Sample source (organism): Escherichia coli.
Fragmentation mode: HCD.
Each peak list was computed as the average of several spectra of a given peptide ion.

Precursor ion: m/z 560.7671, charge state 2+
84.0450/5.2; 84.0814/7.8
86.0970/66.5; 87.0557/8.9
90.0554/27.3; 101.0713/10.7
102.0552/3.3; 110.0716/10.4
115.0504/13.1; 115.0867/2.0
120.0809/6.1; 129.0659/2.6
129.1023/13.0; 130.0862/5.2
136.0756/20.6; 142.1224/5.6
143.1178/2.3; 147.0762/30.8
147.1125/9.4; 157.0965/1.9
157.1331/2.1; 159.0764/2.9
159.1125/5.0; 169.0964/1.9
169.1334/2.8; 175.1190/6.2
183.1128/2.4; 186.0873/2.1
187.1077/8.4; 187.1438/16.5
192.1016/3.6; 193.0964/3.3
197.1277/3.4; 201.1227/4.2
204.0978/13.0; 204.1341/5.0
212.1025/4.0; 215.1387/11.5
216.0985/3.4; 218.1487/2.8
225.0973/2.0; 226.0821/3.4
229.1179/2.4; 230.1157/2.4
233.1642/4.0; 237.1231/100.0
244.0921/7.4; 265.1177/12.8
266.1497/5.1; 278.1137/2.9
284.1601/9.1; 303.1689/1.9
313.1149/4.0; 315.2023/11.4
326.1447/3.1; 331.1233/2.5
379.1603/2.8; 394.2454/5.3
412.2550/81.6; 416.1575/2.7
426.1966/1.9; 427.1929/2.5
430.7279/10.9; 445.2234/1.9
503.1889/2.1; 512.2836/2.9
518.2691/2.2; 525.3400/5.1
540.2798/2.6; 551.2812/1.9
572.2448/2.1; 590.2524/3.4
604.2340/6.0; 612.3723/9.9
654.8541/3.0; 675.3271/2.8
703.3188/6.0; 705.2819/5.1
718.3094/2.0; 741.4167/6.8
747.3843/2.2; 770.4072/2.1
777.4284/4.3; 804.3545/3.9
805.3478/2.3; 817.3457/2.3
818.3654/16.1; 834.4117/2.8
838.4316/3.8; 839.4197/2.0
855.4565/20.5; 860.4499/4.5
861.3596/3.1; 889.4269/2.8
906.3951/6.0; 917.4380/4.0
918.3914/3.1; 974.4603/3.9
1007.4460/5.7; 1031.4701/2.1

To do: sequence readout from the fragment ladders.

Taking the precursor at m/z 560.7671 with its charge of 2+, we get a neutral mass of 1119.520 Da.

Series: y; read from: C-terminus; start: water plus a proton (19.018):
y1 90.0554: +71.0376 = A
y2 147.0762: +57.0208 = G
y3 204.0978: +57.0216 = G
y4 303.1689: +99.0711 = V
y? 718.3094: +415.1405 = an unassigned stretch
y? 805.3478: +87.0384 = S
y? 906.3951: +101.0473 = T
y? 1007.4460: +101.0509 = T
Delta (MH+ - last y): 113.08 = L/I

b ions: N-terminus first, starting mass one proton (1.007):
b2 215.1387: +214.1314 = perhaps L/I + T (order unknown)
b? 540.2798: +325.1411 = an unassigned stretch
b? 818.3654: +278.0856 = perhaps D + Y, or M + M(+15.99) (order unknown)
b? 917.4380: +99.0726 = V
b? 974.4603: +57.0223 = G
b? 1031.4701: +57.0098 = G
The gap from the last b ion to the whole peptide (MH+, less water) is 71.05, which corresponds to A

Between the cleavages of b 540.2798 and y 718.3094, by the precursor mass: 137.05 = H

Combined: LTTSH[gap 278.0856]VGGA. These steps give only the mass of each gap. L = Leu or Ile.

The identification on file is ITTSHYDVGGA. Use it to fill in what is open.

278.0856 Da is YD, whose residues add up to 278.090.
The whole peptide comes to 1119.520 Da, against 1119.520 measured.

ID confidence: almost certain
Fragment ions:
86.0970,Imm-L/I
90.0554,y1
110.0716,Imm-H
129.0659,y2-18
136.0756,Imm-Y
147.0762,y2
186.0873,y3-18
187.1438,a2
197.1277,b2-18
204.0978,y3
215.1387,b2
303.1689,y4
326.1447,TSH internal
416.1575,HYD internal
427.1929,TTSH internal
503.1889,SHYD internal
512.2836,a5
540.2798,b5
718.3094,y7
805.3478,y8
818.3654,b7
906.3951,y9
917.4380,b8
974.4603,b9
1007.4460,y10
1031.4701,b10